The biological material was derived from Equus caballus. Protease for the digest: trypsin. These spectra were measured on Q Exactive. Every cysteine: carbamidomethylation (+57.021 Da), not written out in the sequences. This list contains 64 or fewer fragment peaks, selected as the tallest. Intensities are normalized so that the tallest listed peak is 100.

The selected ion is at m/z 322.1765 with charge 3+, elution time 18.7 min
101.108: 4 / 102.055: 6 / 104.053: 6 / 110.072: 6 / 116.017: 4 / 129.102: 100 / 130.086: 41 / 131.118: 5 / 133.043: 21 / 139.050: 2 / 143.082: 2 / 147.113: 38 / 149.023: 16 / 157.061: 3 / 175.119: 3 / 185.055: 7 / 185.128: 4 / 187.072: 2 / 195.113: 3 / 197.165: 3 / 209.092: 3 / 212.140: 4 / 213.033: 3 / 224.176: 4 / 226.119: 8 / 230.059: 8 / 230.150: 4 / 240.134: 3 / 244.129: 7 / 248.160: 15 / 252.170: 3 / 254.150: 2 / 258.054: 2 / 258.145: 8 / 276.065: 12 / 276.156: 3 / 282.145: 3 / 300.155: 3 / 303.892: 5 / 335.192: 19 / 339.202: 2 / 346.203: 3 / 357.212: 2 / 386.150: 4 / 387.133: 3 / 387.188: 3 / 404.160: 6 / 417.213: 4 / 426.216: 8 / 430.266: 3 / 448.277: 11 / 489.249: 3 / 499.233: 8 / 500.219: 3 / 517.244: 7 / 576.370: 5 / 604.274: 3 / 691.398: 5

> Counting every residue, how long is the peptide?
8 residues in total.

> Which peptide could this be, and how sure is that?
ICDKLSTK
P(correct): 99%
Alternative assignments: none

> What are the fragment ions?
147.113 -> y1 | 248.160 -> y2 | 335.192 -> y3 | 448.277 -> y4 | 576.370 -> y5 | 691.398 -> y6 | 346.203 -> y6 2+ | 426.216 -> y7 2+ | 517.244 -> b4 | 129.102 -> y1-H2O | 130.086 -> y1-NH3 | 230.150 -> y2-H2O | 430.266 -> y4-H2O | 417.213 -> y7-H2O 2+ | 499.233 -> b4-H2O | 500.219 -> b4-NH3 | 489.249 -> a4 | 357.212 -> int DKL | 404.160 -> int CDK | 101.108 -> imm(K) | 133.043 -> imm(C(cam))

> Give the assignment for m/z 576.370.
The ion y5 gives the peak at m/z 576.370; it corresponds to the last 5 residues (KLSTK), charge 1+.

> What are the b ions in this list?
b4.

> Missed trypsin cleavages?
1, C-terminal to K4.

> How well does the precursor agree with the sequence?
Calc. m/z 322.1759, error +1.8 ppm.